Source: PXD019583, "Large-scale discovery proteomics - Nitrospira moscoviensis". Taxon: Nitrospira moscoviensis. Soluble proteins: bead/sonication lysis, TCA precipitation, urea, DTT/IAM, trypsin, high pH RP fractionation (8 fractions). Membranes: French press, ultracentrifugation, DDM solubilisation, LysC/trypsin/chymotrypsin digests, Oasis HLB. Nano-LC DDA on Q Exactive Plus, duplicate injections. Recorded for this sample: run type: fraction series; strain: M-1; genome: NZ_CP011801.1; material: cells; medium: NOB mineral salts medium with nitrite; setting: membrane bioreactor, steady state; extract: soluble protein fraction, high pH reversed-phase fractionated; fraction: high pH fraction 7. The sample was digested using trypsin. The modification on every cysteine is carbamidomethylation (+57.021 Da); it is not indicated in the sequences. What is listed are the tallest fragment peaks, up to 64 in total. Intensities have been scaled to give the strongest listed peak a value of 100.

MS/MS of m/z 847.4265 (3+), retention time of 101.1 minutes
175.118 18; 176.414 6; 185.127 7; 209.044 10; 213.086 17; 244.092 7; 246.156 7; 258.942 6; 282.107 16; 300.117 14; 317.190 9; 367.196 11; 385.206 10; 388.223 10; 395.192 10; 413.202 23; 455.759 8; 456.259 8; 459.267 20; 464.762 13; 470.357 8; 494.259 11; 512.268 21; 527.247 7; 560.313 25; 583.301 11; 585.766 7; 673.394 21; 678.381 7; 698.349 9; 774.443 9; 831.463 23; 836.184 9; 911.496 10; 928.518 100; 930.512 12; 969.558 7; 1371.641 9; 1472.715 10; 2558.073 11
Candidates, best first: {"ALPDSLVWWTAEDQPGTLTAAAAR": 0.99}
Formula: C114H174N30O36
Theoretical neutral mass: 2539.2707 Da
Precursor mass error: -5.1 ppm
Backbone bonds with an ion: 12 of 23
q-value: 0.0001
Protein match: Uncharacterized protein (NITMOv2_4591, A0A0K2GJ39)
Protein positions: 272-295
Species: Nitrospira moscoviensis
Measured neutral mass: 2539.258 Da
Stretches of unproven order: A1-L2, P3-W9, T10-Q14
Annotation:
175.118  y_1
185.127  b_2
213.086  int PD
244.092  int DQ
246.156  y_2
282.107  int PDS-H2O
300.117  int PDS
317.190  y_3
388.223  y_4
413.202  int LPDS
455.759  y_10-H2O^2
456.259  y_10-H2O^2 13C
459.267  y_5
464.762  y_10^2
512.268  int PDSLV
560.313  y_6
673.394  y_7
678.381  b_7-H2O
698.349  int PDSLVW
774.443  y_8
831.463  y_9
911.496  y_10-NH3
928.518  y_10
1472.715  y_15